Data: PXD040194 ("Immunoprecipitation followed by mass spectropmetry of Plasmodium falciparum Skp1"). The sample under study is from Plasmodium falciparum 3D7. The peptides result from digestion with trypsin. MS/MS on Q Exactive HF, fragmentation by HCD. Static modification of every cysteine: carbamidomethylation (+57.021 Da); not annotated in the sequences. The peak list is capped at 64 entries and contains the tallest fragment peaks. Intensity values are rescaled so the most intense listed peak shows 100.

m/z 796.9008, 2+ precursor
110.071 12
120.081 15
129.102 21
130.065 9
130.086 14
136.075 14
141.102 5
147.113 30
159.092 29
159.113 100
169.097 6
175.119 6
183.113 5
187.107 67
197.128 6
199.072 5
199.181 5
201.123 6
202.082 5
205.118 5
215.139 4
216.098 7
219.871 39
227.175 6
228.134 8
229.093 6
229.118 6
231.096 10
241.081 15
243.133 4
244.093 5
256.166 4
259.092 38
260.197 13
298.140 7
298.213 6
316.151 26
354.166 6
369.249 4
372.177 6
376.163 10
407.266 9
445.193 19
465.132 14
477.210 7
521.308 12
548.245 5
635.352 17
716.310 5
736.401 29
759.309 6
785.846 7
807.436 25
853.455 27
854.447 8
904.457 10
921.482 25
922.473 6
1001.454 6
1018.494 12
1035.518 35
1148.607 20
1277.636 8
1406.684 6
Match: SVEELNNATNNFIK (confident)
Mods: none; Theoretical neutral mass: 1591.7842 Da; Explained intensity: 72%; Bonds covered: 12 of 13; Taxon: Plasmodium falciparum; Order not shown by the fragments: S1-V2
Identified fragments:
  120.081 imm F
  129.102 y1-18
  130.086 y1-17
  147.113 y1
  159.113 a2
  169.097 b2-18
  187.107 b2
  201.123 VE-28 internal
  215.139 EL-28 internal
  216.098 TN internal
  228.134 LN internal
  229.093 NN internal
  229.118 VE internal
  231.096 EE-28 internal
  241.081 EE-18 internal
  243.133 EL internal
  259.092 EE internal
  260.197 y2
  298.140 b3-18
  316.151 b3
  354.166 EEL-18 internal
  372.177 EEL internal
  376.163 NNF internal
  407.266 y3
  445.193 b4
  477.210 TNNF internal
  521.308 y4
  635.352 y5
  736.401 y6
  807.436 y7
  904.457 y8-17
  921.482 y8
  1018.494 y9-17
  1035.518 y9
  1148.607 y10
  1277.636 y11
  1406.684 y12